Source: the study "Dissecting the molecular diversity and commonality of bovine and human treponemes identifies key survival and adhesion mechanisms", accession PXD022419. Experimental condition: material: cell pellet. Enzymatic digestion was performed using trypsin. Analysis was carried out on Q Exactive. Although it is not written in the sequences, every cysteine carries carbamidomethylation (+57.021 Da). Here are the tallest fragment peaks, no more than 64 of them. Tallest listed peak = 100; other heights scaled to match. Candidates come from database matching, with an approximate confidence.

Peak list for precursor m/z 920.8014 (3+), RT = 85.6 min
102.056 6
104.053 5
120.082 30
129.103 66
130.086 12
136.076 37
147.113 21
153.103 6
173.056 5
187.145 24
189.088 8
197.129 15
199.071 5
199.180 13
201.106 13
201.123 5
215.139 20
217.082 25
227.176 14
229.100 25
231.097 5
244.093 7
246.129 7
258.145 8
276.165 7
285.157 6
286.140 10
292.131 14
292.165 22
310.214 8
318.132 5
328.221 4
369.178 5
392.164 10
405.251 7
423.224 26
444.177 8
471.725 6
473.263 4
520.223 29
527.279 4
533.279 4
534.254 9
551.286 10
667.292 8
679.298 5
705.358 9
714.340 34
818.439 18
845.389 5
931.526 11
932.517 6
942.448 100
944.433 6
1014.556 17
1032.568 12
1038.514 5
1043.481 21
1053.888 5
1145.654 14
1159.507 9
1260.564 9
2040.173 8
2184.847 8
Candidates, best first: {"YKIEGNILTLLDGATDTPMYQFEK": "very strong"}
Modifications: none
Chemical formula: C125H194N28O40S
Calculated mass: 2759.3728 Da
Precursor mass error: +3.5 ppm
Bonds covered: 14 of 23
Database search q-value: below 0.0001
From protein: DUF5640 domain-containing protein (HMPREF9195_00662, A0AA87TFX7)
Residues whose order the peaks leave open: Y1-K2, E4-N6, L11-D16, F22-E23
Fragment ions: y1 +K at 147.113 | y3 +FE at 423.224 | y4 +Q at 551.286 | y5 +Y at 714.340 | y6 +M at 845.389 | y7 +P at 942.448 | y7(2+) at 471.725 | y8 +T at 1043.481 | b2 +YK at 292.165 | b3 +I at 405.251 | b6 +EGN at 705.358 | b7 +I at 818.439 | b8 +L at 931.526 | b9 +T at 1032.568 | b10 +L at 1145.654 | y1-H2O at 129.103 | y1-NH3 at 130.086 | y2-H2O at 258.145 | y4-H2O at 533.279 | y4-NH3 at 534.254 | b9-H2O at 1014.556 | int. DG at 173.056 | int. LT-CO at 187.145 | int. TD-CO at 189.088 | int. LT-H2O at 197.129 | int. TD-H2O at 199.071 | int. IL-CO at 199.180 | int. PM-CO at 201.106 | int. LT at 215.139 | int. TD at 217.082 | int. IL at 227.176 | int. PM at 229.100 | int. DGA at 244.093 | int. GNI at 285.157 | int. LDG at 286.140 | int. YQ at 292.131 | int. ILT-H2O at 310.214 | int. TDT at 318.132 | int. ILT at 328.221 | int. PMY at 392.164 | int. PMYQ at 520.223 | int. PMYQF at 667.292 | immonium E at 102.056 | immonium M at 104.053 | immonium F at 120.082 | immonium Y at 136.076